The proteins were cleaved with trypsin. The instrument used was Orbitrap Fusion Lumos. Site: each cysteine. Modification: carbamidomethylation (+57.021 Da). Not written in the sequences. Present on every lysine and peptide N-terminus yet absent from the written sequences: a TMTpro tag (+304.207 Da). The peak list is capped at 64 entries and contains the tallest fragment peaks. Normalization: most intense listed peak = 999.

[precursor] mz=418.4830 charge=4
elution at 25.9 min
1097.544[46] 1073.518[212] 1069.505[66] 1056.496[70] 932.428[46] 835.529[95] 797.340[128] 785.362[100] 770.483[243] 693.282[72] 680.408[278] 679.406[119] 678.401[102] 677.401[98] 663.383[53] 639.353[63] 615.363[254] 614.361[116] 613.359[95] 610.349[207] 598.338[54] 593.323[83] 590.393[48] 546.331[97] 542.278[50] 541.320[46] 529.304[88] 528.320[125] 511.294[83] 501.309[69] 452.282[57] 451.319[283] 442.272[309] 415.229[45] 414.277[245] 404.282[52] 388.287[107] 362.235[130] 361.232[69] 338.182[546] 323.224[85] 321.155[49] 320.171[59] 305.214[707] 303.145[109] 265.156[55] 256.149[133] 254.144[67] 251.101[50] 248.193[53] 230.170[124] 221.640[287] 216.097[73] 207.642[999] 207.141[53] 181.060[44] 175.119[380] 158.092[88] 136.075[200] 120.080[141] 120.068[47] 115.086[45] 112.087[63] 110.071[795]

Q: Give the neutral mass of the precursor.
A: A neutral mass of 1669.903 Da follows from (m/z − 1.00728) × 4.

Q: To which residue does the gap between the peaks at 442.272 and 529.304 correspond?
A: Spacing 87.032 -> serine (S), residue mass 87.032.

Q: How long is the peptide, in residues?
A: Residue count: 8.

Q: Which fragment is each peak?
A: 110.07 [imm(H)], 305.21 [cleaved tag], 442.27 [b1+], 221.64 [b1++], 451.32 [y1+], 414.28 [a1+], 770.48 [y3+], 136.08 [imm(Y)], 256.15 [b2-H2O++], 529.30 [b2+], 511.29 [b2-H2O+], 501.31 [a2+], 639.35 [b3-H2O+], 112.09 [imm(R-NH3)], 265.16 [b2++], 590.39 [y2-NH3+]

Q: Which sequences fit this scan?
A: HSQEDYRK (90%)

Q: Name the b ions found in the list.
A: b1 and b2.

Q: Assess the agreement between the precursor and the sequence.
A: m/z (calc) = 418.4831; error = -0.3 ppm.

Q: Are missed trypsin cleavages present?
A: The number of missed sites is 1: after R7.